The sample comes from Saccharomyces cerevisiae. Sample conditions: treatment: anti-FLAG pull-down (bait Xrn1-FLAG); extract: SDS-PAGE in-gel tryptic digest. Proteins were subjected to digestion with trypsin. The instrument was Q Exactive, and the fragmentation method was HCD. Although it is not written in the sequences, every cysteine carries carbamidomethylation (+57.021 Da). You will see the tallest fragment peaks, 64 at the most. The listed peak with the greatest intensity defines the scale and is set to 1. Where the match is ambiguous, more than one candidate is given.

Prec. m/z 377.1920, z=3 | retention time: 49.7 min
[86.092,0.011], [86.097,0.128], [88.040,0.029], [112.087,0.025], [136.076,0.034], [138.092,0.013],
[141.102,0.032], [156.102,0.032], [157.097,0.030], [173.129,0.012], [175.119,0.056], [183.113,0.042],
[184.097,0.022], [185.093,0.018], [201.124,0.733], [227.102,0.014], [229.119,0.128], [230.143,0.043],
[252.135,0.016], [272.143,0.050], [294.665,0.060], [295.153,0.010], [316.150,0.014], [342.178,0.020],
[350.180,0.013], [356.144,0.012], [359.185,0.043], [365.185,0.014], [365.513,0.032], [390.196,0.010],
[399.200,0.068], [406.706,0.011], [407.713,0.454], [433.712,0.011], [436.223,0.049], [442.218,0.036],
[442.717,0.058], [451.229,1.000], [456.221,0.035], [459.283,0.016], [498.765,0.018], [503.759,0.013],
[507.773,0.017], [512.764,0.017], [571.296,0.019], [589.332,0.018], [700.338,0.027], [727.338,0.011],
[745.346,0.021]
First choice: DLSPEEQRR
Assignment confidence: very strong
Elemental formula: C45H76N16O18
Calculated mass: 1128.5523 Da
Precursor error: +1.6 ppm
Backbone bonds with an ion: 7 of 8
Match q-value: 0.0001
Organism: Saccharomyces cerevisiae
Neutral mass: 1128.554 Da
Stretches of unproven order: Q7-R8
Annotated peaks: y7(2+) 451.229, a2 201.124, y6(2+) 407.713, b2 229.119, imm(L/I) 86.097, y6-NH3(2+) 399.200, y4(2+) 294.665, y7-NH3(2+) 442.717, y1 175.119, y6(3+) 272.143, y3(2+) 230.143, y5(2+) 359.185, internal SP-CO 157.097, a1 88.040, y5-NH3 700.338, imm(R-NH3) 112.087, y4-NH3 571.296, internal SP 185.093, y8-H2O(2+) 498.765, y8(2+) 507.773, y3 459.283, b3 316.150, internal PE 227.102, y5-H2O(2+) 350.180, internal PEE 356.144